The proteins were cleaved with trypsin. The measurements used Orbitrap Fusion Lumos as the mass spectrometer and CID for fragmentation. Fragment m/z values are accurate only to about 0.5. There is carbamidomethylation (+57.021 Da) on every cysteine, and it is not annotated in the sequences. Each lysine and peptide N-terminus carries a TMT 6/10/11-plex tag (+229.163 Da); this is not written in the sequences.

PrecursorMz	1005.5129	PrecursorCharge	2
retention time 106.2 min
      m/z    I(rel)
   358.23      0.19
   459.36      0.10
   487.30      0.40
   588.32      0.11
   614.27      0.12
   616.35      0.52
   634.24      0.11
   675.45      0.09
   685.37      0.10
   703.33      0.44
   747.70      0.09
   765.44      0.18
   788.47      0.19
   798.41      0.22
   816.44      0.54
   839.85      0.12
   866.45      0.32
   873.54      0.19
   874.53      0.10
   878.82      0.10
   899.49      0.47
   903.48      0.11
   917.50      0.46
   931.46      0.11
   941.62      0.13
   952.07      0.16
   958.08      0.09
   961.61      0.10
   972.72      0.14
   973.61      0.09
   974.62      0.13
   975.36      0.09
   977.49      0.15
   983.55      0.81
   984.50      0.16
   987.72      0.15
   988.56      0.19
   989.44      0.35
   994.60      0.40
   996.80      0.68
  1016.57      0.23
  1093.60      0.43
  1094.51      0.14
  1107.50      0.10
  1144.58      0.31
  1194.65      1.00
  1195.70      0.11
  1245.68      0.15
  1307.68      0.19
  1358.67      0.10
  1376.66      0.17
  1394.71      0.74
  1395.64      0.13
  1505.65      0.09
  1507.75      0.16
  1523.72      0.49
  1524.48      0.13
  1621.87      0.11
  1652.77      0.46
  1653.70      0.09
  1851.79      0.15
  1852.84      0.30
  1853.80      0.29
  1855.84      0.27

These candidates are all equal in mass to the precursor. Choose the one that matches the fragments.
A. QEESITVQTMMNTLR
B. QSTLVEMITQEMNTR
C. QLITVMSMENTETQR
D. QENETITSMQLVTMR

A.

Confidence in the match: 99%
Peak assignments: y5 634.24; y6 765.44; y7 866.45; y8 994.60; y9 1093.60; y10 1194.65; y11 1307.68; y12 1394.71; y13 1523.72; y14 1652.77; b1 358.23; b2 487.30; b3 616.35; b4 703.33; b5 816.44; b6 917.50; b7 1016.57; b8 1144.58; b9 1245.68; b10 1376.66; b11 1507.75; b12 1621.87; y8-NH3 977.49; b4-H2O 685.37; b5-H2O 798.41; b6-H2O 899.49; b10-H2O 1358.67; a2 459.36; a3 588.32; a4 675.45; a5 788.47; a7 988.56; parent-H2O++ 996.80; y9 iso1 1094.51; y10 iso1 1195.70; y12 iso1 1395.64; y14 iso1 1653.70